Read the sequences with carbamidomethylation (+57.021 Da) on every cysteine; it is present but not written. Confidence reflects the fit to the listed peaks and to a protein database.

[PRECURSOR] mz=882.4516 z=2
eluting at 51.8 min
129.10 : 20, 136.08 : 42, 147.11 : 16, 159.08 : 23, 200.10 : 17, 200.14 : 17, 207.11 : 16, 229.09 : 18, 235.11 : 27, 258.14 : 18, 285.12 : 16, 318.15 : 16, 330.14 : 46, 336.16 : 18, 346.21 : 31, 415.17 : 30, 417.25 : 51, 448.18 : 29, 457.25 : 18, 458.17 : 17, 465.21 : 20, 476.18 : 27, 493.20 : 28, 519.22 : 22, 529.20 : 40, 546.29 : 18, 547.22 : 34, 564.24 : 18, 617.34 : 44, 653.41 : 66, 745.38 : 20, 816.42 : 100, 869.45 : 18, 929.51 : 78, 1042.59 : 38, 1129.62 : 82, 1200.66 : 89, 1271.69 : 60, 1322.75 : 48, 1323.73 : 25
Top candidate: TGGNYAASLLAQAEAAQK
Reliability: high
Modified residues: none; Calculated mass: 1762.8850 Da; Matched intensity: 72%; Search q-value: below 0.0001; Neutral mass: 1762.889 Da; Order not fixed by the main ion series: T1-G2, G3-N4, A16-Q17
Peak assignments: [(816.42, "y8"), (1200.66, "y12"), (1129.62, "y11"), (929.51, "y9"), (1271.69, "y13"), (417.25, "y4"), (330.14, "b4"), (617.34, "y6"), (136.08, "imm. Y"), (1042.59, "y10"), (547.22, "b6-NH3"), (346.21, "y3"), (493.20, "b5"), (235.11, "int(YA)"), (476.18, "b5-NH3"), (159.08, "b2"), (745.38, "y7"), (129.10, "y1-H2O"), (465.21, "a5"), (229.09, "int(GGN)"), (564.24, "b6"), (258.14, "y2-NH3"), (546.29, "y5"), (200.10, "int(AQ)"), (207.11, "int(YA-CO)"), (147.11, "y1")]

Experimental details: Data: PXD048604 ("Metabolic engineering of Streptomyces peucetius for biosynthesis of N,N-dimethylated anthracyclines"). Derived from Streptomyces peucetius subsp. caesius. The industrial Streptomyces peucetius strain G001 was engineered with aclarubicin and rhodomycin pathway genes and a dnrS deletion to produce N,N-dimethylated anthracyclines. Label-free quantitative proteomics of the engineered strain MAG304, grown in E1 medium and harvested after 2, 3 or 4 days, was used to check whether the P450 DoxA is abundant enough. Protease: trypsin. Run on Q Exactive HF, fragmented with HCD.